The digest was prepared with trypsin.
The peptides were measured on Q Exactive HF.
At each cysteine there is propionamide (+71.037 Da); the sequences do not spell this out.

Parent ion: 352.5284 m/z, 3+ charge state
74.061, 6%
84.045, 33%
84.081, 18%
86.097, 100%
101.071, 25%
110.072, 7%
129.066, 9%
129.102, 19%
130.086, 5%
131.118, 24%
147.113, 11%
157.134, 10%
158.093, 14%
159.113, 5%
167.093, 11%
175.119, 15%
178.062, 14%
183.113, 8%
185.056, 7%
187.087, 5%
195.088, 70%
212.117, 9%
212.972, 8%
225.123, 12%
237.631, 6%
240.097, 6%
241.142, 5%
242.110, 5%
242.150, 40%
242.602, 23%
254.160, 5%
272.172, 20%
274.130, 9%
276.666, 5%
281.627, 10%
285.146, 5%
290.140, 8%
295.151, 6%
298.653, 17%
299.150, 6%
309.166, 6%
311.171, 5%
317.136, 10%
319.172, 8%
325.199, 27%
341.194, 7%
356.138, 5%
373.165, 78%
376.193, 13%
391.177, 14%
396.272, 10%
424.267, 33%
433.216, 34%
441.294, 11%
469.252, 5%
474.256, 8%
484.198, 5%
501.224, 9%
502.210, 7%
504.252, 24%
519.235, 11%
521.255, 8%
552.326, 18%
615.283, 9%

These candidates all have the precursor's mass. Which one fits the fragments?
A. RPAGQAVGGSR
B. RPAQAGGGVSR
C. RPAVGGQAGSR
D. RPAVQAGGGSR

The peptide is RPAVQAGGGSR (D).

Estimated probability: 0.99
Identified fragments:
| m/z | ion |
|---|---|
| 433.216 | y5 |
| 424.267 | b4 |
| 84.045 | imm Q-NH3 |
| 325.199 | b3 |
| 101.071 | imm Q |
| 504.252 | y6 |
| 552.326 | b5 |
| 175.119 | y1 |
| 158.093 | y1-NH3 |
| 376.193 | y4 |
| 396.272 | a4 |
| 615.283 | y7-NH3 |
| 319.172 | y3 |
| 254.160 | b2 |
| 276.666 | b5++ |